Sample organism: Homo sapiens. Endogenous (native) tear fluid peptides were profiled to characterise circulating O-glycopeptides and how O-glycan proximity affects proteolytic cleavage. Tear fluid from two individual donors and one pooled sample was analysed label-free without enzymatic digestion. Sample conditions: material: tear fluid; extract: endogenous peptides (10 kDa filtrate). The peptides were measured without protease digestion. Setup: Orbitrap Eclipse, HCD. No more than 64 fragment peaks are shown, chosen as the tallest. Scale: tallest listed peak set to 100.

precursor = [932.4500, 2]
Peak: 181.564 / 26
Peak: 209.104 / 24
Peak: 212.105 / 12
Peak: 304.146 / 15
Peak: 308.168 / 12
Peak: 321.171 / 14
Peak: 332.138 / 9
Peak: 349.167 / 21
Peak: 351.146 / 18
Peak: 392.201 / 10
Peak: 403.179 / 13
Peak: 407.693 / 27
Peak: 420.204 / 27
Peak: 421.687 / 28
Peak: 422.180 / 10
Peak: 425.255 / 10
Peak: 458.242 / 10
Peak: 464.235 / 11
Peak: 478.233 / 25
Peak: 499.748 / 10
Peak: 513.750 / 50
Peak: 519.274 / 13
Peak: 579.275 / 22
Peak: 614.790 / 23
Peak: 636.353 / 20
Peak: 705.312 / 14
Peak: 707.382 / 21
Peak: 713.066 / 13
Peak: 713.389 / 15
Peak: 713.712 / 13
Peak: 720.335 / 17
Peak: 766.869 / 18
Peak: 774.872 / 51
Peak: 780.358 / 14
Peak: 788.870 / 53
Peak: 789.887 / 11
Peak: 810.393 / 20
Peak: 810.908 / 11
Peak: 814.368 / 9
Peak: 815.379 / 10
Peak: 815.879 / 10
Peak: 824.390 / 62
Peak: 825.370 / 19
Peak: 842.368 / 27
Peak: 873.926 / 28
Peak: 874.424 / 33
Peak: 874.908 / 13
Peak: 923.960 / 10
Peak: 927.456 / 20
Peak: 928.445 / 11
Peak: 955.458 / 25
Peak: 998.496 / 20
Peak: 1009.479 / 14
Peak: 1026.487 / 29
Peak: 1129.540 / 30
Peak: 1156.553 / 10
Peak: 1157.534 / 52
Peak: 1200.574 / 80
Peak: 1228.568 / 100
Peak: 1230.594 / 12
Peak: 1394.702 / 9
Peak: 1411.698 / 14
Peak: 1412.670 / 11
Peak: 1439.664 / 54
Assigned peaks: [(425.255, "y4+"), (636.353, "y6+"), (707.382, "y7+"), (458.242, "b4+"), (705.312, "b6+"), (842.368, "b7+"), (955.458, "b8+"), (478.233, "b8++"), (1026.487, "b9+"), (513.750, "b9++"), (1157.534, "b10+"), (579.275, "b10++"), (1228.568, "b11+"), (614.790, "b11++"), (1439.664, "b13+"), (720.335, "b13++"), (788.870, "b14++"), (824.390, "b15++"), (873.926, "b16++"), (1009.479, "b9-NH3+"), (780.358, "b14-NH3++"), (815.379, "b15-H2O++"), (815.879, "b15-NH3++"), (814.368, "a7+"), (927.456, "a8+"), (998.496, "a9+"), (1129.540, "a10+"), (1200.574, "a11+"), (923.960, "prec-NH3++"), (209.104, "int. HA"), (212.105, "int. PN"), (349.167, "int. PNH"), (420.204, "int. APNH"), (519.274, "int. PNHAV"), (874.424, "b16++ M+1")]
Peptide matches:
  TEARSC[Carbamidomethyl]HLAMAPNHAVV, very strong
Monoisotopic mass: 1862.8880 Da
Precursor error: -1.4 ppm
Cleavages seen: 11 of 16
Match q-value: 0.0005
Protein: Lactotransferrin (LTF, P02788)
Protein positions: 603-619
Measured neutral mass: 1862.885 Da
Stretches of unproven order: T1-R4, S5-C6, P12-N13